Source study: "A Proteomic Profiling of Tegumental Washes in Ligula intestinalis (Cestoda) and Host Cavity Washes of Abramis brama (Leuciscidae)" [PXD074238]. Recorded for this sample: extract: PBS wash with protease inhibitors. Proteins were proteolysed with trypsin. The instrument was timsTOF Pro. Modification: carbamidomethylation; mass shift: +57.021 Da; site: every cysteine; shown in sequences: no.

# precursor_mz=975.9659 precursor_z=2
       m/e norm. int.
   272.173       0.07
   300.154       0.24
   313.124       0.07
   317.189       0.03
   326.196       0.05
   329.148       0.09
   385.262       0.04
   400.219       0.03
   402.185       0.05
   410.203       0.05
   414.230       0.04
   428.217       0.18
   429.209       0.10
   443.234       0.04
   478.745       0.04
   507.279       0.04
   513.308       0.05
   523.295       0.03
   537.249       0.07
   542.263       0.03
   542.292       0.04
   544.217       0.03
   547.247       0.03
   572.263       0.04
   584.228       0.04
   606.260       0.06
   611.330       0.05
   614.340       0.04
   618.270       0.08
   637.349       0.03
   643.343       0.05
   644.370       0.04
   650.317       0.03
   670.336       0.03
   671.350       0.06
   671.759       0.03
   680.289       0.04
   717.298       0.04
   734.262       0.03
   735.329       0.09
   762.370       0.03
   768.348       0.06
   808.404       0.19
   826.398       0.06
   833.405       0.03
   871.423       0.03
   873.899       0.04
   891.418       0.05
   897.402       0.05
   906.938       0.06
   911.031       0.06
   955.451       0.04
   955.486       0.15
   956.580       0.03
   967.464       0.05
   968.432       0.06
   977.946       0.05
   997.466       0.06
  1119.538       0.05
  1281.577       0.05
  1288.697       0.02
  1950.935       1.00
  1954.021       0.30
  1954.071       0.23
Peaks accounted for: 272.173 -> y(2) +PR, 385.262 -> y(3) +L, 808.404 -> y(7), 955.486 -> y(8) +F, 1281.577 -> y(10) +YY, 762.370 -> y(12)^2+ +IE, 826.398 -> y(13)^2+ +Q, 300.154 -> b(3) +VAE, 428.217 -> b(4) +Q, 670.336 -> b(6) +IE, 833.405 -> b(7) +Y, 410.203 -> b(4)-18, 523.295 -> b(5)-18, 400.219 -> a(4), 967.464 -> p-17^2+, 1950.935 -> p, 329.148 -> internal AEQ
Likeliest peptide: VAEQIEYYFGDHNLPR (almost certain)
Modifications: none
Chemical formula: C89H127N23O27
Calculated monoisotopic mass: 1949.9272 Da
Matched intensity: 47%
Cleavages seen: 8 of 15
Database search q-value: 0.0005
Stretches of unproven order: V1-E3, I5-E6, G10-N13, P15-R16